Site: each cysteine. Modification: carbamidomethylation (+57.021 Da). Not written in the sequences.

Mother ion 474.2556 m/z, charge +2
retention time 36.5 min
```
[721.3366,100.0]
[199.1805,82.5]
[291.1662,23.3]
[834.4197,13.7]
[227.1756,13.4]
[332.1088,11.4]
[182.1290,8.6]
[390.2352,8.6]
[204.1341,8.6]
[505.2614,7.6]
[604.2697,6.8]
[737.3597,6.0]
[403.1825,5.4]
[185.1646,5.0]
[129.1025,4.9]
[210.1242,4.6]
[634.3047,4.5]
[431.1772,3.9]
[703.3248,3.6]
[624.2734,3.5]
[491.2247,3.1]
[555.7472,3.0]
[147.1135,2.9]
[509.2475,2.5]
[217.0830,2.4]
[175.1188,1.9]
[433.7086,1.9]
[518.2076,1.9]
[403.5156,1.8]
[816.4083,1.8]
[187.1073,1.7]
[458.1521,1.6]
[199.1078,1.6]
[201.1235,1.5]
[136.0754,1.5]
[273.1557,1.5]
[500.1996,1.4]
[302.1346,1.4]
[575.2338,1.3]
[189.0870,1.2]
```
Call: LISEDVSGK
Estimated probability: 0.99
Mods: none | Molecular formula: C40H70N10O16 | Mass error: -0.5 ppm | Intensity explained: 83% | Backbone bonds with an ion: 8 of 8 | Taxon: Ramazzottius varieornatus | Measured neutral mass: 946.497 Da | Order taken from the database: none
Interpreted peaks:
```
[721.3366,100.0] y7
[199.1805,82.5] a2
[291.1662,23.3] y3
[834.4197,13.7] y8
[227.1756,13.4] b2
[332.1088,11.4] internal SED
[182.1290,8.6] n/a
[390.2352,8.6] y4
[204.1341,8.6] y2
[505.2614,7.6] y5
[604.2697,6.8] n/a
[737.3597,6.0] n/a
[403.1825,5.4] n/a
[185.1646,5.0] n/a
[129.1025,4.9] y1-18
[210.1242,4.6] n/a
[634.3047,4.5] y6
[431.1772,3.9] internal SEDV
[703.3248,3.6] y7-18
[624.2734,3.5] n/a
[491.2247,3.1] n/a
[555.7472,3.0] n/a
[147.1135,2.9] y1
[509.2475,2.5] n/a
[217.0830,2.4] internal SE
[175.1188,1.9] n/a
[433.7086,1.9] n/a
[518.2076,1.9] n/a
[403.5156,1.8] n/a
[816.4083,1.8] y8-18
[187.1073,1.7] y2-17
[458.1521,1.6] n/a
[199.1078,1.6] n/a
[201.1235,1.5] internal IS
[136.0754,1.5] n/a
[273.1557,1.5] y3-18
[500.1996,1.4] n/a
[302.1346,1.4] internal DVS
[575.2338,1.3] n/a
[189.0870,1.2] internal SE-28
```

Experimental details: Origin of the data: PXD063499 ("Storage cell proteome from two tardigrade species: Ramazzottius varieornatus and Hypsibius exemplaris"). The study covers Ramazzottius varieornatus and Hypsibius exemplaris. Sample details: material: storage cells; treatment: starved 48 h. The enzyme used for digestion was trypsin. The measurements used Orbitrap Exploris 480 as the mass spectrometer and HCD for fragmentation.